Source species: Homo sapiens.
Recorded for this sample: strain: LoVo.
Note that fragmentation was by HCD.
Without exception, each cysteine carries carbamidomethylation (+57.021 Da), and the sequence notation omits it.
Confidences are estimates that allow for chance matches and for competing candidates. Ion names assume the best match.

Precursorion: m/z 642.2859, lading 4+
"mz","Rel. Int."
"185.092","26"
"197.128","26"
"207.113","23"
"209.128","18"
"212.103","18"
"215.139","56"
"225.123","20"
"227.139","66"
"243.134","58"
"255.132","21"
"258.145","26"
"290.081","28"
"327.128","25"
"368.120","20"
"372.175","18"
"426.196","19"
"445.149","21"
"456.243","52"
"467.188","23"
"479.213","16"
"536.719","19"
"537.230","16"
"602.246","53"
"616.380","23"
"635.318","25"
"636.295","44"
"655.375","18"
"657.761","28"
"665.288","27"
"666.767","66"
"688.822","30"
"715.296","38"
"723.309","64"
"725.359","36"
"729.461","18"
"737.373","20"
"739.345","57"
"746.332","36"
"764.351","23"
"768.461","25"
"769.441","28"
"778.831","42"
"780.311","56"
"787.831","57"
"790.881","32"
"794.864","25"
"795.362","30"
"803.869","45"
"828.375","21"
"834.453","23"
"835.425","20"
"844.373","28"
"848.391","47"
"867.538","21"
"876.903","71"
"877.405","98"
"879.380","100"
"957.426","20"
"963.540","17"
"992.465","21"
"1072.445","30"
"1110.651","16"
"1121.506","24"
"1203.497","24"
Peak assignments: [(445.149, "y3"), (715.296, "y5"), (828.375, "y6"), (957.426, "y7"), (479.213, "y7²⁺"), (1072.445, "y8"), (1203.497, "y9"), (602.246, "y9²⁺"), (666.767, "y10²⁺"), (723.309, "y11²⁺"), (787.831, "y12²⁺"), (844.373, "y13²⁺"), (665.288, "b6"), (780.311, "b7"), (879.380, "b8"), (992.465, "b9"), (1121.506, "b10"), (290.081, "y2-H2O"), (657.761, "y10-H2O²⁺"), (778.831, "y12-H2O²⁺"), (185.092, "a2"), (368.120, "internal HDD"), (372.175, "internal ELE"), (467.188, "internal VHDD")]
Potential peptides:
1. DPTVHDDVLELEMDELNRHEC, 99%
Modified residues: only the fixed ones | Chemical formula: C105H164N30O41S2 | Theoretical neutral mass: 2565.1112 Da | Error: +1.3 ppm | Cleavages seen: 12 of 20 | Organism: Homo sapiens | Neutral mass: 2565.114 Da | Stretches of unproven order: D1-D6, N17-R18, H19-C21